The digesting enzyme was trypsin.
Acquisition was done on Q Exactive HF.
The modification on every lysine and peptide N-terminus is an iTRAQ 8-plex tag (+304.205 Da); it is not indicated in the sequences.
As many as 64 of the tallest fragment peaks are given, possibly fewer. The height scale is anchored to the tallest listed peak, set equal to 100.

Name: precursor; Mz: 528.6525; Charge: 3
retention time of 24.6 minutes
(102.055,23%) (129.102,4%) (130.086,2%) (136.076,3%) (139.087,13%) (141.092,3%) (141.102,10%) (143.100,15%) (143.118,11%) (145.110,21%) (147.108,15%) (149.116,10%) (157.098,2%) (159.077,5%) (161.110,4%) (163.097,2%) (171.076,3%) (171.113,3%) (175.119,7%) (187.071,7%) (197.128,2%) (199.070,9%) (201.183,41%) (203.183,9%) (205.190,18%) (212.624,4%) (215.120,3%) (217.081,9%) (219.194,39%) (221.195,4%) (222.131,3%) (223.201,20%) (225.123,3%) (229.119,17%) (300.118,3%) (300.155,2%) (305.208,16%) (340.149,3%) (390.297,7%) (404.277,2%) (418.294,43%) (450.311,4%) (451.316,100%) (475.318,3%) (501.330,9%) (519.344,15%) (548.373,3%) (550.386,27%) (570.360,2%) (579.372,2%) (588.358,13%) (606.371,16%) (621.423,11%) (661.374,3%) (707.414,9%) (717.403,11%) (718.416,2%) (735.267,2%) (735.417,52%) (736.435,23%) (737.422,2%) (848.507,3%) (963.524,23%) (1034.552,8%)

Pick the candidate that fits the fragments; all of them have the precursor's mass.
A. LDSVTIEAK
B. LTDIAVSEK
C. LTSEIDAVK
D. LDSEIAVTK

The answer is LTSEIDAVK, option C. Count of matched b and y ions: 2 for A, 3 for B, 10 for C and 2 for D.

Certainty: 99%
Annotated peaks: imm. E at 102.055 | int. AV-CO at 143.118 | int. DA-CO at 159.077 | int. AV at 171.113 | int. DA at 187.071 | int. SE-H2O at 199.070 | int. SE at 217.081 | int. ID at 229.119 | int. IDA at 300.155 | a1 at 390.297 | b1 at 418.294 | y1 at 451.316 | b2-H2O at 501.330 | b2 at 519.344 | y2 at 550.386 | b3-H2O at 588.358 | b3 at 606.371 | y3 at 621.423 | b4-H2O at 717.403 | b4 at 735.417 | b5 at 848.507 | b6 at 963.524 | b7 at 1034.552